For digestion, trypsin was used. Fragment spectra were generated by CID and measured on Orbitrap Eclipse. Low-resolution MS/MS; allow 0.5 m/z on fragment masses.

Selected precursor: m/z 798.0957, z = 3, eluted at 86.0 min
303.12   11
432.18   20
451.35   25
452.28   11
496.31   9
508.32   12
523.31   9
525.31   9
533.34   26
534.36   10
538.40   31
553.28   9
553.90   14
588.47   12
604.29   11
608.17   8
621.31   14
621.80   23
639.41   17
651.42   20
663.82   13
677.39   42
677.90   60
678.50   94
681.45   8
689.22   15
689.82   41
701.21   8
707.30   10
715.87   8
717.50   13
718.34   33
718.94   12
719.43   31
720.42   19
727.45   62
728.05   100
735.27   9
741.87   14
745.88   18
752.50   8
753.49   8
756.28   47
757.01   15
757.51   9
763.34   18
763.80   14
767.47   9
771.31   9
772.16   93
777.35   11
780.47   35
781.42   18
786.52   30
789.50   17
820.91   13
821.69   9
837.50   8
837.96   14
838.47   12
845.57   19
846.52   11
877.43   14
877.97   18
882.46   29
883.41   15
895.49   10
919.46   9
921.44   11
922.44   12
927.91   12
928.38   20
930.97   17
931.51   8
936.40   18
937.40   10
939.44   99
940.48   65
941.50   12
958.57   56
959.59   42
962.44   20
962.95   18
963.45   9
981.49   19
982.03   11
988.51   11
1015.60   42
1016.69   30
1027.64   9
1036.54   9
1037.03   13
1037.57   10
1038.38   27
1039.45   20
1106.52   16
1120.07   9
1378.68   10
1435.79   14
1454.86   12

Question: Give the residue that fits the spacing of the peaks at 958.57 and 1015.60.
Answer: The gap equals 57.03 and corresponds to glycine (G), which has a residue mass of 57.02.

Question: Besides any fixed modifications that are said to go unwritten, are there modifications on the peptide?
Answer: Yes, the peptide bears a TMTpro tag on the N-terminus.

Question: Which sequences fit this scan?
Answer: [TMTpro]-AVIEQIGPELVGYDATEQR
Confidence: secure

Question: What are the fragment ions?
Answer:
  939.44 y8
  940.48 y8 M+1
  727.45 b11(2+)
  677.90 b10(2+)
  958.57 b6
  756.28 b12(2+)
  1015.60 b7
  689.82 y12(2+)
  718.34 y13(2+)
  1016.69 b7 M+1
  882.46 y7
  533.34 y4
  432.18 y3
  845.57 b5
  883.41 y7 M+1
  621.31 b9(2+)
  717.50 b4
  922.44 y8-NH3
  588.47 b3
  838.47 y15(2+)
  921.44 y8-H2O or b15-H2O(2+)
  846.52 b5 M+1
  604.29 y5
  303.12 y2
  534.36 y4 M+1
  837.50 b13(2+)

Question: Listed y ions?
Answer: y2, y3, y4, y5, y7, y8, y12, y13 and y15.

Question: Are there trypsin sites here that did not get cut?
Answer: No site was missed.